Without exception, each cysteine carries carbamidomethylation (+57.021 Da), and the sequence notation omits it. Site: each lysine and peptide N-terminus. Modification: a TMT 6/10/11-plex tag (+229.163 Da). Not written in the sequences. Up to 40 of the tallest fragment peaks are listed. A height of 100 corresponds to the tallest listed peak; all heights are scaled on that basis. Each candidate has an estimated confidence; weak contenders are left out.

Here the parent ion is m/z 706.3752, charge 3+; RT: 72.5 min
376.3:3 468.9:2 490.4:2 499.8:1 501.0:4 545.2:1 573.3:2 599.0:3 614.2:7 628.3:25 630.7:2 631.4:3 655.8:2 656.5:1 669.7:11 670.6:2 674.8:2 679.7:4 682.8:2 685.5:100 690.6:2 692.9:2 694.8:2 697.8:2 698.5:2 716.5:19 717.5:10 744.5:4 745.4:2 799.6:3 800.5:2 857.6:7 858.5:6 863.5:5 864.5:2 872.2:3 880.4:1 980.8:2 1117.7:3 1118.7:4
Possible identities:
1. ESALNLPYHM(ox)PENK (firm)
Mods: oxidation on M10; Formula: C88[13C]8H151N21[15N]2O28S; Mass error: +0.4 ppm; Explained intensity: 31%; Bonds covered: 6 of 13; From protein: Claspin (CLSPN, Q9HAW4); Stretches of unproven order: E1-L6, P7-Y8, P11-E12
Peak assignments: 628.3 = b9++ | 716.5 = y4 | 717.5 = y4 iso1 | 857.6 = b6 | 863.5 = y5 | 501.0 = y6++ | 1117.7 = b8 | 376.3 = y1 | 490.4 = y2 | 864.5 = y5 iso1 | 698.5 = y4-H2O

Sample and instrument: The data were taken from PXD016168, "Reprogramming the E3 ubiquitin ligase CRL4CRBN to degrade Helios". Sample: Homo sapiens. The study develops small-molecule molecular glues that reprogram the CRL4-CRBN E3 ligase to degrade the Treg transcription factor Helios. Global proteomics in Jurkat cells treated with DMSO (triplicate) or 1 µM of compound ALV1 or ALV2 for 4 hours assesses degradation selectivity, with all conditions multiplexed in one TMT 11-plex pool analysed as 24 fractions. Conditions of this sample: run type: fraction series; strain: Jurkat; material: cells; health: T-cell acute lymphoblastic leukemia cell line; time: 4 hours; tmt channels: vehicle (DMSO) x3, ALV1 1 µM, ALV2 1 µM; fraction: 12. Protease used: trypsin. MS/MS on Orbitrap Fusion Lumos, fragmentation by CID. Fragment tolerance: 0.5 m/z.